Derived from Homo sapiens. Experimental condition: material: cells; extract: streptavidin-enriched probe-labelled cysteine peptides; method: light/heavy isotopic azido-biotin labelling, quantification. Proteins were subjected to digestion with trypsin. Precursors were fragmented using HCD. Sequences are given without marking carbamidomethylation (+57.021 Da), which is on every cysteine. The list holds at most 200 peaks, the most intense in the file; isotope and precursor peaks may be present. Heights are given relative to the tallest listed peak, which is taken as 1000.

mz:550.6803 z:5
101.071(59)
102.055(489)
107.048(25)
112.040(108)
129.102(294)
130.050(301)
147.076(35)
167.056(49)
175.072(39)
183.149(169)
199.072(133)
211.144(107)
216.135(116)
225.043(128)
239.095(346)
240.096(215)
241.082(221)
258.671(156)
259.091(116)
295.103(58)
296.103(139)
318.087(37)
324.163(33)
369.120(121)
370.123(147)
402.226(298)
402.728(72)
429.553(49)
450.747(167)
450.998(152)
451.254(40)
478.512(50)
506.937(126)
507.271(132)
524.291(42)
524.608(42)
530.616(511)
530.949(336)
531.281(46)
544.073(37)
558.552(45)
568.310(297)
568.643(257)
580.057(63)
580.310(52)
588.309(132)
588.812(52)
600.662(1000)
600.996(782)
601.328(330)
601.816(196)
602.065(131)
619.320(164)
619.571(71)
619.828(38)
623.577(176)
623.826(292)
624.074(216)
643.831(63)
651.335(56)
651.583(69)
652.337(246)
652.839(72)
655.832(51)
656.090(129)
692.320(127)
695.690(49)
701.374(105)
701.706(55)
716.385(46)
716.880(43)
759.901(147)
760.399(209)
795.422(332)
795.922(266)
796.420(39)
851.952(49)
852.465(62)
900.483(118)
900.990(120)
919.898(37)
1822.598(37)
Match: [Acetyl]-SESSSKSSQPLASKQEKDGTEKRGR
P(correct): 99%
Also possible: none in contention
Mods: acetylation on the N-terminus
Bonds covered: 12 of 24
Species: Homo sapiens
Precursor neutral mass: 2748.365 Da
Order taken from the database: S3-K6, S7-Q9, E16-D18, G19-E21, K22-R25
Ion assignments:
y4++ 258.671
y7++ 402.226
y10++ 588.309
y11++ 652.337
y12++ 716.385
y13++ 759.901
y13+++ 506.937
y14++ 795.422
y14+++ 530.616
y15+++ 568.310
y16++ 900.483
y16+++ 600.662
y19+++ 701.374
b1 130.050
b2 259.091
y11-NH3++ 643.831
b2-H2O 241.082
a1 102.055
int(SS-CO) 147.076
int(SS) 175.072
int(PL-CO) 183.149
int(PL) 211.144
int(SK) 216.135
imm(Q) 101.071
y7++ isotope 402.728
y13+++ isotope 507.271
y14+++ isotope 530.949
y14+++ 2nd isotope 531.281
y15+++ isotope 568.643
y10++ isotope 588.812
y16+++ isotope 600.996
y16+++ 2nd isotope 601.328
y11++ isotope 652.839
y19+++ isotope 701.706
y12++ isotope 716.880
y13++ isotope 760.399
y14++ isotope 795.922
y14++ 2nd isotope 796.420
y16++ isotope 900.990